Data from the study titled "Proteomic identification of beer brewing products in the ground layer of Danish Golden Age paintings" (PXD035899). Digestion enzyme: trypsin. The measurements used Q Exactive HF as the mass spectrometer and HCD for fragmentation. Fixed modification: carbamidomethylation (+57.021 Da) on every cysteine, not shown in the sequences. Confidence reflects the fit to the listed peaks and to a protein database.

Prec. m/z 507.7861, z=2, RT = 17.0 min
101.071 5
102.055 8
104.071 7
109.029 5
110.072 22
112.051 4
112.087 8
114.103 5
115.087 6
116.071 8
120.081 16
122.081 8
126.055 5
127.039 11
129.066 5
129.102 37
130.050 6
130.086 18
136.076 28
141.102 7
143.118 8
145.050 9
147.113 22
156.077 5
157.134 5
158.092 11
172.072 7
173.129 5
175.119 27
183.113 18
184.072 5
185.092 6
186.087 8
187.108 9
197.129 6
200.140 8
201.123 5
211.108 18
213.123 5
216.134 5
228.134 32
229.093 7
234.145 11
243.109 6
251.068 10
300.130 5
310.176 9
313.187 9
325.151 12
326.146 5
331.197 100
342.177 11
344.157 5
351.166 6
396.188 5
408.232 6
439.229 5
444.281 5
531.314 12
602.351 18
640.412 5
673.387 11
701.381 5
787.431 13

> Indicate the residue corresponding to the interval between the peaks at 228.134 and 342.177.
A gap of 114.043 fits asparagine (N), residue mass 114.043.

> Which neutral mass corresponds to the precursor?
1013.558 Da, the result of (m/z minus 1.00728) times 2.

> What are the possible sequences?
1. LNNAASIPSK | 99%

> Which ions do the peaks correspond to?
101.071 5 ?
102.055 8 ?
104.071 7 ?
109.029 5 ?
110.072 22 ?
112.051 4 ?
112.087 8 ?
114.103 5 ?
115.087 6 ?
116.071 8 ?
120.081 16 ?
122.081 8 ?
126.055 5 ?
127.039 11 ?
129.066 5 ?
129.102 37 y1-H2O
130.050 6 ?
130.086 18 y1-NH3
136.076 28 ?
141.102 7 ?
143.118 8 ?
145.050 9 ?
147.113 22 y1
156.077 5 ?
157.134 5 ?
158.092 11 int NA-CO
172.072 7 ?
173.129 5 int SI-CO
175.119 27 ?
183.113 18 int SI-H2O
184.072 5 ?
185.092 6 int PS
186.087 8 int NA
187.108 9 ?
197.129 6 ?
200.140 8 a2
201.123 5 int SI
211.108 18 b2-NH3
213.123 5 ?
216.134 5 y2-H2O
228.134 32 b2
229.093 7 int NN
234.145 11 y2
243.109 6 ?
251.068 10 ?
300.130 5 int NNA
310.176 9 ?
313.187 9 y3-H2O
325.151 12 b3-NH3
326.146 5 ?
331.197 100 y3
342.177 11 b3
344.157 5 int NAAS
351.166 6 ?
396.188 5 b4-NH3
408.232 6 ?
439.229 5 ?
444.281 5 y4
531.314 12 y5
602.351 18 y6
640.412 5 ?
673.387 11 y7
701.381 5 ?
787.431 13 y8

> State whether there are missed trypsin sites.
Missed cleavages: none.